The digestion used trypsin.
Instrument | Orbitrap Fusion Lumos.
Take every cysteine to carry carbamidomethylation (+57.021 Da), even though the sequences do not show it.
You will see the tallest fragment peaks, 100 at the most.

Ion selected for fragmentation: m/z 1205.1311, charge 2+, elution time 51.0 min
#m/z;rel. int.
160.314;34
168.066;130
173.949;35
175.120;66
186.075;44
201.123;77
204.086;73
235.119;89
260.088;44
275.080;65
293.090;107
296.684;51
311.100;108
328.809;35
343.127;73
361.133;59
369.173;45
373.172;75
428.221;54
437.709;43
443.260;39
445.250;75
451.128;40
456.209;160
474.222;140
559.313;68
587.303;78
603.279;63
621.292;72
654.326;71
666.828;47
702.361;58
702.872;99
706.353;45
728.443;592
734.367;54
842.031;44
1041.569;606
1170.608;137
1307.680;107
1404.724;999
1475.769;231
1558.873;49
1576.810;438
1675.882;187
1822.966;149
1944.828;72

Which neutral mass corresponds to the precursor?
Subtract 1.00728 from the m/z and multiply the result by 2: 2408.248 Da.

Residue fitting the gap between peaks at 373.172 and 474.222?
Gap: 101.050 | Match: threonine (T) | Residue mass: 101.048

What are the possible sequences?
ISGDTIFVTAPHEPTDGIIGVNR (near certain)

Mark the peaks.
175.120: y1
201.123: b2
235.119: internal PH
260.088: internal SGD
361.133: internal SGDT
373.172: b4
428.221: y4-NH3
445.250: y4
456.209: b5-H2O
474.222: b5
559.313: a6
587.303: b6
654.326: y12 2+
702.872: y13 2+
728.443: y7
734.367: b7
1041.569: y10
1170.608: y11
1307.680: y12
1404.724: y13
1475.769: y14
1576.810: y15
1675.882: y16
1822.966: y17

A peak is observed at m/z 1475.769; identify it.
You are looking at y14 at m/z 1475.769, which corresponds to the last 14 residues (APHEPTDGIIGVNR), charge 1+.